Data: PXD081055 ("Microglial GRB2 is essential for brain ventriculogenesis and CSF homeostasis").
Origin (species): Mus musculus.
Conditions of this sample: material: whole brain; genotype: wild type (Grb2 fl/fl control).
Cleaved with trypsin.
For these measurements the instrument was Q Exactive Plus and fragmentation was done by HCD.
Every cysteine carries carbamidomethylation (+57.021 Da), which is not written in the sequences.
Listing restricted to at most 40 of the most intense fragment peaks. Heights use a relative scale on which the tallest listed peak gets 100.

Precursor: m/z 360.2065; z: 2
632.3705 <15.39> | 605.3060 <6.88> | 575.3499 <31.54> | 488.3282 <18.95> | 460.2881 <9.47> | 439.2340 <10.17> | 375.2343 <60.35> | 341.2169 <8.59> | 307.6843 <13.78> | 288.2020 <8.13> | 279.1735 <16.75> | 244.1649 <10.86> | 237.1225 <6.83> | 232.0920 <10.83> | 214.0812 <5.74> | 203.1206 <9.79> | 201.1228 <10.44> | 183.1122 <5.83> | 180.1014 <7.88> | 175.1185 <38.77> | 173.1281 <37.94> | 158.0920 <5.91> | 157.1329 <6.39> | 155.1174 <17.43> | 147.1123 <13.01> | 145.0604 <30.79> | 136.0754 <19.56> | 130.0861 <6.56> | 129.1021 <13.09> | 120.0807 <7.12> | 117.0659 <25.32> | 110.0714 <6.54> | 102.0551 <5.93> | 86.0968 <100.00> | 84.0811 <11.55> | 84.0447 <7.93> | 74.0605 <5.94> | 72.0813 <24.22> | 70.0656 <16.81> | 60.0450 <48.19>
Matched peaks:
- y1 +R, 175.1185
- y2 +I, 288.2020
- y3 +S, 375.2343
- y5 +SL, 575.3499
- y6 +G, 632.3705
- b2 +SG, 145.0604
- b3 +S, 232.0920
- y1-NH3, 158.0920
- y5-H2O^2, 279.1735
- y6-H2O^2, 307.6843
- b3-H2O, 214.0812
- a1, 60.0450
- a2, 117.0659
- int SL-CO, 173.1281
- int SL-H2O, 183.1122
- int SL, 201.1228
- imm L/I, 86.0968
Putative peptide: SGSLSIR
Match probability: 0.98
PTMs: none
Precursor error: +1.5 ppm
Intensity explained: 65%
Backbone bonds with an ion: 6 of 6
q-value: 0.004
Source protein: RasGAP-activating-like protein 1 (Rasal1, Q9Z268)
Location: 4-10